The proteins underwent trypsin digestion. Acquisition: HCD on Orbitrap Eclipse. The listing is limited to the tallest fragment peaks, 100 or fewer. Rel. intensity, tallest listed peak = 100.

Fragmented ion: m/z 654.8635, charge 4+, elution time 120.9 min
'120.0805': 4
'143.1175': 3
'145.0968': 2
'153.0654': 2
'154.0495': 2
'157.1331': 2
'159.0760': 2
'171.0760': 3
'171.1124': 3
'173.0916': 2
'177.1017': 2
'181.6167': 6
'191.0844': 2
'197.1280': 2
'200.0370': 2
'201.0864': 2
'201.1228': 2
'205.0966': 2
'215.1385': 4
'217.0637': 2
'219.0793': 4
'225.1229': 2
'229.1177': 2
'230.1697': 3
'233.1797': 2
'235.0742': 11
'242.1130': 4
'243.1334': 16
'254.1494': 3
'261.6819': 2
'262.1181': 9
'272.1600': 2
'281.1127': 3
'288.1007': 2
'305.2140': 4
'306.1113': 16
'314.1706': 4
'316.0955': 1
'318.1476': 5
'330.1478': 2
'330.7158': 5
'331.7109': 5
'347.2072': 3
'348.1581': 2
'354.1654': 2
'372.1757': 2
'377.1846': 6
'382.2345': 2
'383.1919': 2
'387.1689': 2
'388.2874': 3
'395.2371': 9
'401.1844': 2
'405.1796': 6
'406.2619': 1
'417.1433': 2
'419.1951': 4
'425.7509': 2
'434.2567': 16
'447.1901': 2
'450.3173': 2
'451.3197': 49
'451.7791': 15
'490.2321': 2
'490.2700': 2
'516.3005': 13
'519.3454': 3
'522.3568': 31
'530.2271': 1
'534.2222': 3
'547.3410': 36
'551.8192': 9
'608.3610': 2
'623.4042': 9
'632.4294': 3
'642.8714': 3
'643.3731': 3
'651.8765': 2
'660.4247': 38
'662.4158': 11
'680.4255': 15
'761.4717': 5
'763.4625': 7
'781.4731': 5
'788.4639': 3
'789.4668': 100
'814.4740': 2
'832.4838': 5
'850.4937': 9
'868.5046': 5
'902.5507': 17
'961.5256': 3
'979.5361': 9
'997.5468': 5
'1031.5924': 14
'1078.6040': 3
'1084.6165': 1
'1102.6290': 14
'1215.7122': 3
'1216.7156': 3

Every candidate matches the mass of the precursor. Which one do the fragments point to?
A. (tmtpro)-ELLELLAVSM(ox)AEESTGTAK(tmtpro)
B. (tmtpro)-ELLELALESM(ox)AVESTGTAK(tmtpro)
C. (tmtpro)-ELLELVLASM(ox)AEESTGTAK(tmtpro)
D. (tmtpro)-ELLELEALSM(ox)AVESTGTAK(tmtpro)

Option: D; peptide: (tmtpro)-ELLELEALSM(ox)AVESTGTAK(tmtpro).

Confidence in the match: almost certain
Assignments:
- 451.3197: y1
- 522.3568: y2
- 261.6819: y2++
- 623.4042: y3
- 680.4255: y4
- 781.4731: y5
- 868.5046: y6
- 997.5468: y7
- 434.2567: b1
- 547.3410: b2
- 660.4247: b3
- 789.4668: b4
- 902.5507: b5
- 1031.5924: b6
- 1102.6290: b7
- 1215.7122: b8
- 662.4158: y4-H2O
- 331.7109: y4-H2O++
- 763.4625: y5-H2O
- 382.2345: y5-H2O++
- 850.4937: y6-H2O
- 425.7509: y6-H2O++
- 979.5361: y7-H2O
- 490.2700: y7-H2O++
- 1078.6040: y8-H2O
- 1084.6165: b7-H2O
- 406.2619: a1
- 519.3454: a2
- 632.4294: a3
- 761.4717: a4
- 143.1175: int(AV-CO)
- 145.0968: int(TA-CO)
- 159.0760: int(TG)
- 171.1124: int(AV)
- 173.0916: int(TA)
- 191.0844: int(M(ox)A-CO)
- 201.0864: int(EA)
- 201.1228: int(LS)
- 215.1385: int(LE-CO)
- 217.0637: int(SM(ox)-H2O)
- 219.0793: int(M(ox)A)
- 225.1229: int(LE-H2O)
- 229.1177: int(VE)
- 235.0742: int(SM(ox))
- 243.1334: int(LE)
- 254.1494: int(ALS-H2O)
- 272.1600: int(ALS)
- 288.1007: int(SM(ox)A-H2O)
- 306.1113: int(SM(ox)A)
- 314.1706: int(LEA)
- 318.1476: int(M(ox)AV)
- 330.1478: int(LSM(ox)-H2O)
- 348.1581: int(LSM(ox))
- 354.1654: int(ELE-H2O)
- 372.1757: int(ELE)
- 405.1796: int(SM(ox)AV)
- 419.1951: int(ALSM(ox))
- 447.1901: int(M(ox)AVE)
- 305.2140: tag ion
- 1216.7156: b8 M+1